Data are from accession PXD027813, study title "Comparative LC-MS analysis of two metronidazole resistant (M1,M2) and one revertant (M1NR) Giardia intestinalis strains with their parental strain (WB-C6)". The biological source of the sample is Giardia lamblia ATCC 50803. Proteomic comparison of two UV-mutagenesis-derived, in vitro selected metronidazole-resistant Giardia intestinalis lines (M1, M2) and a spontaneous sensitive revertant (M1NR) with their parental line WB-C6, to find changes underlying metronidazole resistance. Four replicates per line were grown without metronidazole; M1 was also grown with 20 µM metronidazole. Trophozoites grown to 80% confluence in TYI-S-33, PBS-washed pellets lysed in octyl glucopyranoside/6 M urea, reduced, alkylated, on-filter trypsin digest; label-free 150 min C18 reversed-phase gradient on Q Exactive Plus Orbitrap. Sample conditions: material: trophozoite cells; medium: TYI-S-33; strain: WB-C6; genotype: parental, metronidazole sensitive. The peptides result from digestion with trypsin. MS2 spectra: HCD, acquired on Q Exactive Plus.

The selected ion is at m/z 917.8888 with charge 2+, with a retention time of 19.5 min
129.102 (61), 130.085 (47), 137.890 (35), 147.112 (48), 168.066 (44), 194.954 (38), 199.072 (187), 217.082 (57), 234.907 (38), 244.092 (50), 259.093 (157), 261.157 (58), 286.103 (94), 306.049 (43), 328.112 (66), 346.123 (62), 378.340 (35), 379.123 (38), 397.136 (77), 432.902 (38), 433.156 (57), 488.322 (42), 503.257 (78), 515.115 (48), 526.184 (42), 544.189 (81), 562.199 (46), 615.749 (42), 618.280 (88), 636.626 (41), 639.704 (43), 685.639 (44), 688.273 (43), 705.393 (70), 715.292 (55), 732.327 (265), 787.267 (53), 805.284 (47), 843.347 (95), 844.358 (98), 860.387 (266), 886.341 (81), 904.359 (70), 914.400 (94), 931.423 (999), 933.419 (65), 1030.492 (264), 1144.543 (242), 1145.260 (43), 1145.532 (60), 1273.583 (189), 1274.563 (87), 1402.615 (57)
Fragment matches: {"147.11": "y1 +K", "261.16": "y2 +N", "503.26": "y4 +NQ", "618.28": "y5 +D", "732.33": "y6 +N", "860.39": "y7 +Q", "931.42": "y8 +A", "1030.49": "y9 +V", "1144.54": "y10 +N", "1273.58": "y11 +E", "1402.62": "y12 +E", "217.08": "b2 +ES", "433.16": "b4 +SE", "562.20": "b5 +E", "805.28": "b7 +EN", "904.36": "b8 +V", "129.10": "y1-H2O", "130.09": "y1-NH3", "715.29": "y6-NH3", "843.35": "y7-NH3", "914.40": "y8-NH3", "844.36": "y15-H2O++", "199.07": "b2-H2O", "286.10": "b3-H2O", "544.19": "b5-H2O", "787.27": "b7-H2O", "886.34": "b8-H2O", "244.09": "EN internal", "259.09": "EE internal", "328.11": "SEE-H2O internal", "346.12": "SEE internal"}
Candidates, best first:
1. ESSEEENVAQNDNQNK | 0.99
Modified residues: none | Chemical formula: C70H111N23O35 | Theoretical neutral mass: 1833.7613 Da | From protein: Uncharacterized protein (GL50803_0014117, A8BLE7) | Taxon: Giardia intestinalis | Measured neutral mass: 1833.763 Da